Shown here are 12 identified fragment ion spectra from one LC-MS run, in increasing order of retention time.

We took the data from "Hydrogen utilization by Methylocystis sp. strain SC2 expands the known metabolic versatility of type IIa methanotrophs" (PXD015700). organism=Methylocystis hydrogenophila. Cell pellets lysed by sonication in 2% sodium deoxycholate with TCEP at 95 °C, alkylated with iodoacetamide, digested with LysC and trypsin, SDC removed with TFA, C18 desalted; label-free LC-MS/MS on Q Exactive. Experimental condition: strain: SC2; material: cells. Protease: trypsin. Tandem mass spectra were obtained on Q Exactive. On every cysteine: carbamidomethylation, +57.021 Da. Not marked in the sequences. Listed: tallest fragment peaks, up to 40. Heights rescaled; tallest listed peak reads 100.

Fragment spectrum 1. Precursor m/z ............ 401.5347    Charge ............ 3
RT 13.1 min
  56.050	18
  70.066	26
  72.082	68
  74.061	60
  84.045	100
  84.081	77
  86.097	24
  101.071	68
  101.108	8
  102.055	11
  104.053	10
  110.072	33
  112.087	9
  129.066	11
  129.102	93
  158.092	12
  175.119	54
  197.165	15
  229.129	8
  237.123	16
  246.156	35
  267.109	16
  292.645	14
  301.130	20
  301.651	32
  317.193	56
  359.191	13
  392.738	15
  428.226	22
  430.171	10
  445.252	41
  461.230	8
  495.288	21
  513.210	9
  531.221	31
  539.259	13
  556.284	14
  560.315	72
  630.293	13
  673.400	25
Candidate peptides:
- TYHEVQQAAR (very high)
Peak annotations: 175.119 -> y1 | 246.156 -> y2 | 317.193 -> y3 | 445.252 -> y4 | 531.221 -> b4 | 630.293 -> b5 | 158.092 -> y1-NH3 | 229.129 -> y2-NH3 | 428.226 -> y4-NH3 | 556.284 -> y5-NH3 | 461.230 -> y8-NH3++ | 513.210 -> b4-H2O | 74.061 -> a1 | 237.123 -> a2 | 430.171 -> internal YHE | 72.082 -> Imm-V | 84.045 -> Imm-E-H2O | 101.071 -> Imm-Q | 102.055 -> Imm-E | 110.072 -> Imm-H | 112.087 -> Imm-R-NH3

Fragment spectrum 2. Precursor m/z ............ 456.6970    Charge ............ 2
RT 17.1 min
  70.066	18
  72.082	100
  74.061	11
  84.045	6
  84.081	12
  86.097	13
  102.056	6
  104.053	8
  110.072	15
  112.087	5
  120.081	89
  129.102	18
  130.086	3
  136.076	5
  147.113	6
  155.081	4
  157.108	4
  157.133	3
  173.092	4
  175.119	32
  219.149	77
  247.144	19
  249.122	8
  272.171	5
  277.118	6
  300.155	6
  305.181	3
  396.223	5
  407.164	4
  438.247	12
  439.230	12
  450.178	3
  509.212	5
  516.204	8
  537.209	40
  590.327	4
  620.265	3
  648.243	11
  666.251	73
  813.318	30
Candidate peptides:
- VFESCDR (very high)
Peak annotations: 175.119 -> y1 | 450.178 -> y3 | 537.209 -> y4 | 666.251 -> y5 | 813.318 -> y6 | 407.164 -> y6++ | 247.144 -> b2 | 157.108 -> y1-H2O | 648.243 -> y5-H2O | 219.149 -> a2 | 249.122 -> internal FE-CO | 277.118 -> internal FE | 72.082 -> Imm-V | 84.045 -> Imm-E-H2O | 102.056 -> Imm-E | 112.087 -> Imm-R-NH3 | 120.081 -> Imm-F

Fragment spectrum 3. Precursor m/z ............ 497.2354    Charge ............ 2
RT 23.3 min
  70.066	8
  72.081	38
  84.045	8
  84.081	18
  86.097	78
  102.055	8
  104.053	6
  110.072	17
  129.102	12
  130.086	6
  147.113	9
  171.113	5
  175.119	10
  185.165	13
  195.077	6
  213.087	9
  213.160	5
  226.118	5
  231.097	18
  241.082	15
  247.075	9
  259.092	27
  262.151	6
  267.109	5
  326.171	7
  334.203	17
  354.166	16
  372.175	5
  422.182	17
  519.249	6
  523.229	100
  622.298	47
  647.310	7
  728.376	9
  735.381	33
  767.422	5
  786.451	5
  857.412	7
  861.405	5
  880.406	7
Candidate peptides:
- EELVTCSR (very high)
Peak annotations: 175.119 -> y1 | 262.151 -> y2 | 422.182 -> y3 | 523.229 -> y4 | 622.298 -> y5 | 735.381 -> y6 | 259.092 -> b2 | 372.175 -> b3 | 241.082 -> b2-H2O | 354.166 -> b3-H2O | 102.055 -> a1 | 231.097 -> a2 | 185.165 -> internal LV-CO | 213.160 -> internal LV | 72.081 -> Imm-V | 84.045 -> Imm-E-H2O | 86.097 -> Imm-L/I

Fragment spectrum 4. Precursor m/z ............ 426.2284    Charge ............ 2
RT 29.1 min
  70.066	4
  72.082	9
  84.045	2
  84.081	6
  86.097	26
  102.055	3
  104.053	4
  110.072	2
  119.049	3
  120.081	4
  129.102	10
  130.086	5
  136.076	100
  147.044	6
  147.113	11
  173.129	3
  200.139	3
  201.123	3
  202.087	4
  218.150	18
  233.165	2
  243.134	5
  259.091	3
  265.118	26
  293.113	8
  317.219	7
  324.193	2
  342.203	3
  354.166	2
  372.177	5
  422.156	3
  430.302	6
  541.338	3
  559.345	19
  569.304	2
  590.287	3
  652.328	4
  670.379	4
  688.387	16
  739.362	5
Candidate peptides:
- YEELVAK (very high)
Peak annotations: 147.113 -> y1 | 218.150 -> y2 | 317.219 -> y3 | 430.302 -> y4 | 559.345 -> y5 | 688.387 -> y6 | 293.113 -> b2 | 422.156 -> b3 | 129.102 -> y1-H2O | 130.086 -> y1-NH3 | 200.139 -> y2-H2O | 201.123 -> y2-NH3 | 541.338 -> y5-H2O | 670.379 -> y6-H2O | 265.118 -> a2 | 243.134 -> internal EL | 259.091 -> internal EE | 324.193 -> internal ELV-H2O | 342.203 -> internal ELV | 354.166 -> internal EEL-H2O | 372.177 -> internal EEL | 72.082 -> Imm-V | 84.045 -> Imm-E-H2O | 84.081 -> Imm-K-NH3 | 86.097 -> Imm-L/I | 102.055 -> Imm-E | 136.076 -> Imm-Y

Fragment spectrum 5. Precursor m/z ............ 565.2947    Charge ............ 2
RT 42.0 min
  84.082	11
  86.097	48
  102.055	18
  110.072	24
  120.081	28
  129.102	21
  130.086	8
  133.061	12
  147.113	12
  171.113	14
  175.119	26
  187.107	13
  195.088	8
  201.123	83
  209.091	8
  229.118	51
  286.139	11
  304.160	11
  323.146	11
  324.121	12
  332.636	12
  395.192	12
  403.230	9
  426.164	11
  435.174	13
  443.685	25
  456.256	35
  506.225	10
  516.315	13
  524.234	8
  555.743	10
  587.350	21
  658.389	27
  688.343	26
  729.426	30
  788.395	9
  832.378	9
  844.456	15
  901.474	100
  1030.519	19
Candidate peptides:
- VEGDAAALVER (very high)
Peak annotations: 175.119 -> y1 | 304.160 -> y2 | 403.230 -> y3 | 516.315 -> y4 | 587.350 -> y5 | 658.389 -> y6 | 729.426 -> y7 | 844.456 -> y8 | 901.474 -> y9 | 1030.519 -> y10 | 229.118 -> b2 | 286.139 -> b3 | 201.123 -> a2 | 86.097 -> Imm-L/I | 102.055 -> Imm-E

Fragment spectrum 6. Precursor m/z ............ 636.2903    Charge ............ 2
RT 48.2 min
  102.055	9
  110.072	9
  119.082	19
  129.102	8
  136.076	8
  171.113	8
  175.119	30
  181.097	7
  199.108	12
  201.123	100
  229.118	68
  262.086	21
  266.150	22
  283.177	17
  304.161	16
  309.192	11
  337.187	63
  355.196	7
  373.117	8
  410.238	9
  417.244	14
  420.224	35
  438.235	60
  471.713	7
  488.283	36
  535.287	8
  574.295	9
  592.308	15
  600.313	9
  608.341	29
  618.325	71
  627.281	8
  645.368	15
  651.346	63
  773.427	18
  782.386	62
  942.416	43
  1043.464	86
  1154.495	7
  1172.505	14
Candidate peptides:
- VETCMYAIER (very high)
Peak annotations: 175.119 -> y1 | 304.161 -> y2 | 417.244 -> y3 | 488.283 -> y4 | 651.346 -> y5 | 782.386 -> y6 | 942.416 -> y7 | 471.713 -> y7++ | 1043.464 -> y8 | 1172.505 -> y9 | 229.118 -> b2 | 1154.495 -> y9-H2O | 201.123 -> a2 | 627.281 -> precursor-H2O++ | 262.086 -> internal TC | 102.055 -> Imm-E | 136.076 -> Imm-Y

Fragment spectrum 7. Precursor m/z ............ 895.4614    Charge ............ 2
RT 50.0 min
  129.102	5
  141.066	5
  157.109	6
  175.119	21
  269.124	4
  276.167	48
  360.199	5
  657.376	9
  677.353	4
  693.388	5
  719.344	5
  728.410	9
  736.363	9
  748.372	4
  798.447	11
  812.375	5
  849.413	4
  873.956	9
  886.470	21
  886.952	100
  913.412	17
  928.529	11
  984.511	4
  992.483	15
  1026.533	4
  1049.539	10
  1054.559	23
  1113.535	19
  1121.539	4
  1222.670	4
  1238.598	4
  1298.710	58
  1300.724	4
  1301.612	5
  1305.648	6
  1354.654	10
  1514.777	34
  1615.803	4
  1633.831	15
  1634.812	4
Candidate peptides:
- RGASIALEAANPAYETR (very high)
Peak annotations: 175.119 -> y1 | 276.167 -> y2 | 736.363 -> y6 | 992.483 -> y9 | 1121.539 -> y10 | 1305.648 -> y12 | 1633.831 -> y16 | 798.447 -> b8 | 1054.559 -> b11 | 1222.670 -> b13 | 1514.777 -> b15 | 1615.803 -> b16 | 157.109 -> y1-H2O | 719.344 -> y6-NH3 | 886.470 -> precursor-H2O++ | 886.952 -> precursor-NH3++

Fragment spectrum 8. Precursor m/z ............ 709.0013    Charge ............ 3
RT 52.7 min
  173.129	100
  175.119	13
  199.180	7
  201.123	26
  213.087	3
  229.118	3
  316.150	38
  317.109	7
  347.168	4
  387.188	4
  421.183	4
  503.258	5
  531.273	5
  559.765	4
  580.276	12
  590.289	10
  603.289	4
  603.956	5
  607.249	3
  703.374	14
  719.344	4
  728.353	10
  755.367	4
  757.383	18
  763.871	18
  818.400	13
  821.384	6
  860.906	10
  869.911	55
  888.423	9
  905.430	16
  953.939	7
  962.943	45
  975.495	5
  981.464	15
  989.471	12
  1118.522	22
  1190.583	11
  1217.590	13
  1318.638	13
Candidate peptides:
- SIDAPDAHTVHYDLSGVGDR (very high)
Peak annotations: 175.119 -> y1 | 347.168 -> y3 | 503.258 -> y5 | 590.289 -> y6 | 703.374 -> y7 | 818.400 -> y8 | 981.464 -> y9 | 1118.522 -> y10 | 559.765 -> y10++ | 1217.590 -> y11 | 1318.638 -> y12 | 728.353 -> y13++ | 763.871 -> y14++ | 821.384 -> y15++ | 869.911 -> y16++ | 905.430 -> y17++ | 603.956 -> y17+++ | 962.943 -> y18++ | 201.123 -> b2 | 316.150 -> b3 | 387.188 -> b4 | 719.344 -> y13-H2O++ | 860.906 -> y16-H2O++ | 953.939 -> y18-H2O++ | 989.471 -> b10-H2O | 173.129 -> a2 | 213.087 -> internal PD | 229.118 -> internal ID | 421.183 -> internal PDAH

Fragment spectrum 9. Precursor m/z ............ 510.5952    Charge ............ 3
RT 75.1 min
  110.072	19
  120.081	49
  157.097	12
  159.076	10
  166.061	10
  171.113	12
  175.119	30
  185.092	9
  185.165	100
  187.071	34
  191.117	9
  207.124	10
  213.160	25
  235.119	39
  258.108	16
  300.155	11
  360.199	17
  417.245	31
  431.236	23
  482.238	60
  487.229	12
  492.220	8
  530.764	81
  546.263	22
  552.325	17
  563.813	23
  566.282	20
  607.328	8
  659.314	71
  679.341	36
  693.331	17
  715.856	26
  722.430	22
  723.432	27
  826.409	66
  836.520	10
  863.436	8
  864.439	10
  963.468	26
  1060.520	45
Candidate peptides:
- VLGEAPHFFDIER (very high)
Peak annotations: 175.119 -> y1 | 417.245 -> y3 | 679.341 -> y5 | 826.409 -> y6 | 963.468 -> y7 | 482.238 -> y7++ | 1060.520 -> y8 | 530.764 -> y8++ | 566.282 -> y9++ | 659.314 -> y11++ | 715.856 -> y12++ | 213.160 -> b2 | 185.165 -> a2 | 159.076 -> internal GE-CO | 171.113 -> internal LG | 187.071 -> internal GE | 207.124 -> internal PH-CO | 235.119 -> internal PH | 258.108 -> internal GEA | 300.155 -> internal LGE | 110.072 -> Imm-H | 120.081 -> Imm-F

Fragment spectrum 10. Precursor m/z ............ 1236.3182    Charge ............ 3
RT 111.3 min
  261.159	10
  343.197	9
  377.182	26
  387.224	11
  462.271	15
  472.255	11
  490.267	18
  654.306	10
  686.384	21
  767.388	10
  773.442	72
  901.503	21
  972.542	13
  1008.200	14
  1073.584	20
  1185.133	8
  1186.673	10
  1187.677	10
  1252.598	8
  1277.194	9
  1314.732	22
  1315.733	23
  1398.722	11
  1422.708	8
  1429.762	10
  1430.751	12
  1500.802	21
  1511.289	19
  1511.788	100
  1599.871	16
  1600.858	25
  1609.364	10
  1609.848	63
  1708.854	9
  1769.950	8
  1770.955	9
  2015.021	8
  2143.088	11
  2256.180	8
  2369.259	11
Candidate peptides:
- IFTGAPVPEGADAILLQEDAVVADGALTAGAPPGPHIR (high)
Peak annotations: 773.442 -> y7 | 387.224 -> y7++ | 901.503 -> y9 | 972.542 -> y10 | 1073.584 -> y11 | 1186.673 -> y12 | 1314.732 -> y14 | 1429.762 -> y15 | 1500.802 -> y16 | 1599.871 -> y17 | 1769.950 -> y19 | 1511.289 -> y31++ | 1609.364 -> y33++ | 261.159 -> b2 | 490.267 -> b5 | 686.384 -> b7 | 1600.858 -> y33-NH3++ | 472.255 -> b5-H2O | 462.271 -> a5 | 343.197 -> internal GALT | 377.182 -> internal FTGA | 1187.677 -> y12 isotope | 1315.733 -> y14 isotope | 1770.955 -> y19 isotope

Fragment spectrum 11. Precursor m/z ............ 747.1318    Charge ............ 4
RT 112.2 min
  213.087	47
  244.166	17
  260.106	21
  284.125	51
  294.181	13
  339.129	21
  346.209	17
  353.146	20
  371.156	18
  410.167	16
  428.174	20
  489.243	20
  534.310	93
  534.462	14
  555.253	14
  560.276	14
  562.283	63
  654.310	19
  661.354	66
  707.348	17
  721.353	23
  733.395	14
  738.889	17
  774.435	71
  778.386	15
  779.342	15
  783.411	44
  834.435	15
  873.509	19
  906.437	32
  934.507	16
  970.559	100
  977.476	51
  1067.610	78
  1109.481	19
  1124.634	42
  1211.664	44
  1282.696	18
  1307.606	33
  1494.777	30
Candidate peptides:
- VVMTEFAQAMQAIAPDASGPPVIVSEAQK (very high)
Peak annotations: 346.209 -> y3 | 562.283 -> y5 | 661.354 -> y6 | 774.435 -> y7 | 873.509 -> y8 | 970.559 -> y9 | 1067.610 -> y10 | 534.310 -> y10++ | 1124.634 -> y11 | 1211.664 -> y12 | 1282.696 -> y13 | 1494.777 -> y15 | 783.411 -> y16++ | 560.276 -> b5 | 707.348 -> b6 | 778.386 -> b7 | 906.437 -> b8 | 977.476 -> b9 | 1307.606 -> b12 | 738.889 -> y15-H2O++ | 213.087 -> internal PD | 260.106 -> internal MQ | 284.125 -> internal APD | 294.181 -> internal PPV | 371.156 -> internal PDAS

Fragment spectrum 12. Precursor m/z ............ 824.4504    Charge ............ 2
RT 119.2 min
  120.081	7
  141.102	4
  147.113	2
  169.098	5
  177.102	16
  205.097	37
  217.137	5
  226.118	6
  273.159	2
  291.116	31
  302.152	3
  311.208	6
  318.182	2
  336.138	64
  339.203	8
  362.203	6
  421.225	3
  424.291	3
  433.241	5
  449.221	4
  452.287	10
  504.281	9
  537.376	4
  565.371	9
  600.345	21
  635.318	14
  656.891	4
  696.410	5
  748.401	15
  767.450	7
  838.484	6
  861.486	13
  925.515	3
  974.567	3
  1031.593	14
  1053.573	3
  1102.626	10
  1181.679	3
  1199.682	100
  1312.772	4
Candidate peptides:
- GFMLPAGLLLMAASQK (very high)
Peak annotations: 147.113 -> y1 | 362.203 -> y3 | 433.241 -> y4 | 504.281 -> y5 | 635.318 -> y6 | 748.401 -> y7 | 861.486 -> y8 | 974.567 -> y9 | 1031.593 -> y10 | 1102.626 -> y11 | 1199.682 -> y12 | 600.345 -> y12++ | 1312.772 -> y13 | 656.891 -> y13++ | 205.097 -> b2 | 336.138 -> b3 | 449.221 -> b4 | 1181.679 -> y12-H2O | 177.102 -> a2 | 421.225 -> a4 | 141.102 -> internal PA-CO | 169.098 -> internal PA | 226.118 -> internal PAG | 339.203 -> internal LPAG | 452.287 -> internal PAGLL | 565.371 -> internal PAGLLL | 120.081 -> Imm-F